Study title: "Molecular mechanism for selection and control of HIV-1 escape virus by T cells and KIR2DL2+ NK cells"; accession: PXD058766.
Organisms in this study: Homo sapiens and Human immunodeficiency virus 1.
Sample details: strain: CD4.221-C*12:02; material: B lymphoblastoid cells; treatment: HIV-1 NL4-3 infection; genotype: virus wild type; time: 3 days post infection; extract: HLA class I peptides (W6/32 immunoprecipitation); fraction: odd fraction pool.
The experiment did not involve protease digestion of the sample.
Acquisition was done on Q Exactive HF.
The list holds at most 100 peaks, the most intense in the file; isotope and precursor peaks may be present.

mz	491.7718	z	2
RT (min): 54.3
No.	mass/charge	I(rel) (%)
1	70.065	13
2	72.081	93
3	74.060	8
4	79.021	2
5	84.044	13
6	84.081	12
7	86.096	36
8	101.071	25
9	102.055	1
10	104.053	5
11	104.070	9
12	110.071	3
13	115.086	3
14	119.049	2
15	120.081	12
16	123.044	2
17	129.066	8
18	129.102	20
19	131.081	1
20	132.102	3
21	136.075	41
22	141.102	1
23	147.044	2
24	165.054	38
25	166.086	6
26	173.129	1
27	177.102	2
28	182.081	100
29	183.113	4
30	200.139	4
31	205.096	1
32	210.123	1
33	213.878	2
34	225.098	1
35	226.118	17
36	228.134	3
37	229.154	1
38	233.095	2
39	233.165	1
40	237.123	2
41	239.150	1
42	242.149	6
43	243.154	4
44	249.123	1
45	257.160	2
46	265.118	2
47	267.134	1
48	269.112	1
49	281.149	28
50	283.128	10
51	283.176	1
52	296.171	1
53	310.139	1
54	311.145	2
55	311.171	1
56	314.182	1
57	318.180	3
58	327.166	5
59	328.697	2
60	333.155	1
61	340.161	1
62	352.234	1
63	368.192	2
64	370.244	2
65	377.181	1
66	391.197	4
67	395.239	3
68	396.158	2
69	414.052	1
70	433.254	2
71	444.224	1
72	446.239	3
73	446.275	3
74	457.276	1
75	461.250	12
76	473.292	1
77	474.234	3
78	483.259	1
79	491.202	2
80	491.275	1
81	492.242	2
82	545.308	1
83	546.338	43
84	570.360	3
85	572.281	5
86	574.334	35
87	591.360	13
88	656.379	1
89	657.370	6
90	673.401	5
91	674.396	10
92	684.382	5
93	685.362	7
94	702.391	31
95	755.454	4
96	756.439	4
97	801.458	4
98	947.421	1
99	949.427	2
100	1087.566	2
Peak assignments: 182.08 y1 +Y, 281.15 y2 +V, 129.07 b2 +GA, 257.16 b3 +K, 314.18 b4 +G, 461.25 b5 +F, 574.33 b6 +I, 702.39 b7 +Q, 801.46 b8 +V, 391.20 y3-H2O, 239.15 b3-H2O, 296.17 b4-H2O, 444.22 b5-NH3, 684.38 b7-H2O, 685.36 b7-NH3, 101.07 a2, 433.25 a5, 546.34 a6, 674.40 a7, 483.26 precursor-NH3++, 177.10 internal GF-CO, 200.14 internal AK, 205.10 internal GF, 228.13 internal QV, 242.15 internal IQ, 318.18 internal GFI, 446.24 internal GFIQ, 446.28 internal KGFI, 72.08 V immonium, 84.04 Q-NH3 immonium, 84.08 K-NH3 immonium, 86.10 L/I immonium, 120.08 F immonium, 136.08 Y immonium
Shortlist:
  GAKGFIQVY, 99%
Chemical formula: C47H71N11O12 | Share of listed intensity explained: 68% | Precursor neutral mass: 981.529 Da